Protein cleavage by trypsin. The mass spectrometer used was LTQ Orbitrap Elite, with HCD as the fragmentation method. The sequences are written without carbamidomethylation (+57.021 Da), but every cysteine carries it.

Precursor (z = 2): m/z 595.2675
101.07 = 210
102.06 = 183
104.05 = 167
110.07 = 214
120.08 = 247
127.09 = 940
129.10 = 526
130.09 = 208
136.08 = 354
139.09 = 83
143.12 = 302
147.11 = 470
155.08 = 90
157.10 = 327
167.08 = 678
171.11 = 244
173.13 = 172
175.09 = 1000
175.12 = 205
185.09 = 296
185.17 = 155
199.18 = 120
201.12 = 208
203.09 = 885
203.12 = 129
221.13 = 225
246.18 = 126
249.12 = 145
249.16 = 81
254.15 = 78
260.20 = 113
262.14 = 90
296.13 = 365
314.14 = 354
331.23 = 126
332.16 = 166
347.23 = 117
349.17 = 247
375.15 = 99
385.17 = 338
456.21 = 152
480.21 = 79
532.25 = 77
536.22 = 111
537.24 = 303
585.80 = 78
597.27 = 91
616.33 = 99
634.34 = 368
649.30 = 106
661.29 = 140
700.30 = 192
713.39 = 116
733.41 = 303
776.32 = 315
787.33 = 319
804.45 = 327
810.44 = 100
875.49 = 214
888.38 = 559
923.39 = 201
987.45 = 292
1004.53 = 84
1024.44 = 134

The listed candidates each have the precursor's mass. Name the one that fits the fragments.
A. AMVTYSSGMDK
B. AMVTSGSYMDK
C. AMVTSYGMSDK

Selected: C, AMVTSYGMSDK.

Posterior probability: 99%
Annotation: 104.05 -> imm M, 129.10 -> y1-18, 130.09 -> y1-17, 136.08 -> imm Y, 147.11 -> y1, 175.09 -> a2, 203.09 -> b2, 262.14 -> y2, 349.17 -> y3, 480.21 -> y4, 537.24 -> y5, 700.30 -> y6, 787.33 -> y7, 888.38 -> y8, 987.45 -> y9